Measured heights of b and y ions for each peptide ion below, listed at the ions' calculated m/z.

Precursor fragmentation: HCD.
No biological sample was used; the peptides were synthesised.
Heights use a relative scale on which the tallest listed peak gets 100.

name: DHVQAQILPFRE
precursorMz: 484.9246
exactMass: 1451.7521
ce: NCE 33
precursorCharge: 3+
productMz: [240.614,253.093,274.645,276.132,304.162,331.187,340.162,352.162,451.230,480.220,548.283,551.257,661.367,679.316,774.451,792.400]
int: [1,8,12,4,2,1,5,11,6,15,100,17,14,37,8,15]
assignment: ["b4²⁺","b2","y4²⁺","b5²⁺","y2","y5²⁺","b6²⁺","b3","y3","b4","y4","b5","y5","b6","y6","b7"]

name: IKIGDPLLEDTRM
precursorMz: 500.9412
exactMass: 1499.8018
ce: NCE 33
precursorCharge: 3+
productMz: [150.058,242.186,264.163,306.159,312.689,355.270,369.231,382.684,407.207,412.292,425.773,487.752,522.234,527.319,624.372,651.277,737.456,764.361,850.540,877.445,974.498]
int: [6,8,4,6,14,3,5,2,100,4,1,3,45,24,26,81,44,65,3,2,3]
assignment: ["y1","b2","b5²⁺","y2","b6²⁺","b3","b7²⁺","y6²⁺","y3","b4","b8²⁺","y8²⁺","y4","b5","b6","y5","b7","y6","b8","y7","y8"]

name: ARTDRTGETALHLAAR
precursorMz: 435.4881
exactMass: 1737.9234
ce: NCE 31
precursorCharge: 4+
productMz: [175.119,215.642,228.146,246.156,284.172,300.664,317.193,340.714,376.232,426.756,430.277,432.577,437.225,444.220,474.920,494.744,498.599,504.602,519.788,530.263,567.336,570.312,586.805,655.334,680.420,1059.518]
int: [48,3,2,11,58,5,84,4,2,4,100,5,21,16,2,15,2,4,2,55,14,1,81,13,1,1]
assignment: ["y1","y4²⁺","b2","y2","y5²⁺","b5²⁺","y3","y6²⁺","y7²⁺","y8²⁺","y4","y12³⁺","b12³⁺","b4","b13³⁺","b9²⁺","b14³⁺","y14³⁺","y10²⁺","b10²⁺","y5","y11²⁺","b11²⁺","b12²⁺","y6","b10"]

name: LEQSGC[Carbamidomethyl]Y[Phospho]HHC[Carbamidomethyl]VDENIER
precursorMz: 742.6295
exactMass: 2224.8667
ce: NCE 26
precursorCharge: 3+
productMz: [175.119,243.134,304.162,371.193,458.225,531.289,586.262,596.716,654.791,660.331,676.731,726.265,775.358,776.306,783.779,848.300,856.321,874.427,884.832,928.348,992.377,1026.385,1034.457,1056.899,1171.516]
int: [6,38,1,15,6,3,8,5,4,10,5,5,8,8,6,2,9,5,56,100,16,3,7,10,3]
assignment: ["y1","b2","y2","b3","b4","y4","y9²⁺","b9²⁺","y10²⁺","y5","b10²⁺","b11²⁺","y6","y11²⁺","b12²⁺","b13²⁺","y12²⁺","y7","y13²⁺","y14²⁺","y15²⁺","b16²⁺","y8","y16²⁺","y9"]

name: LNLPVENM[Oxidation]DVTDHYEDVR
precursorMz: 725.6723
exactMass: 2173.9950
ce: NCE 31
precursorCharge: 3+
productMz: [175.119,228.134,274.187,341.218,389.214,518.257,567.265,681.320,698.296,755.317,818.379,819.839,869.373,917.899,933.406,974.441,1034.454,1133.522,1248.549,1509.627]
int: [16,100,79,9,5,6,6,11,3,9,16,20,9,53,10,4,18,8,9,3]
assignment: ["y1","b2","y2","b3","y3","y4","y9²⁺","y5","y11²⁺","y12²⁺","y6","y13²⁺","y14²⁺","y15²⁺","y7","y16²⁺","y8","y9","y10","y12"]

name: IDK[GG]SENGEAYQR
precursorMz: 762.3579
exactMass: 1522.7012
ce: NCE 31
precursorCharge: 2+
productMz: [175.119,229.118,303.178,466.241,471.256,537.278,558.288,611.273,648.302,666.321,687.331,705.816,723.342,801.374,837.385,966.428,987.438,1053.460,1058.475,1221.538,1295.597,1410.624]
int: [12,3,13,16,29,27,6,3,43,9,7,39,41,5,40,41,4,100,4,3,6,4]
assignment: ["y1","b2","y2","y3","b3","y4","b4","b10²⁺","y10²⁺","y5","b5","y11²⁺","y6","b6","y7","y8","b8","y9","b9","b10","y10","y11"]

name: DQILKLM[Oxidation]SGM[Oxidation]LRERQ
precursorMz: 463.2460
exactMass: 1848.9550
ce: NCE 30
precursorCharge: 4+
productMz: [147.076,244.093,356.224,357.177,418.209,424.724,453.235,460.908,496.751,498.602,536.297,568.636,570.268,626.810,690.858,747.400]
int: [32,30,3,2,3,1,4,41,14,100,33,3,14,32,17,6]
assignment: ["y1","b2","b6²⁺","b3","y10³⁺","y6²⁺","y7²⁺","y11³⁺","y8²⁺","y12³⁺","y13³⁺","b14³⁺","y9²⁺","y10²⁺","y11²⁺","y12²⁺"]

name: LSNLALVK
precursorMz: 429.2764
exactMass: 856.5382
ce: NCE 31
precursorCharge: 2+
productMz: [147.113,201.123,246.181,315.166,359.265,428.250,430.302,499.287,543.386,657.429,744.461]
int: [18,23,14,12,15,2,21,17,12,52,100]
assignment: ["y1","b2","y2","b3","y3","b4","y4","b5","y5","y6","y7"]

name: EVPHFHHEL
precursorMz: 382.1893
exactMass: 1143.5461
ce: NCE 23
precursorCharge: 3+
productMz: [132.102,229.118,341.669,398.203,410.198,458.725,507.233,508.259,535.262,682.331,819.390]
int: [6,2,2,6,20,100,4,2,3,8,2]
assignment: ["y1","b2","y5²⁺","y3","y6²⁺","y7²⁺","b8²⁺","y8²⁺","y4","y5","y6"]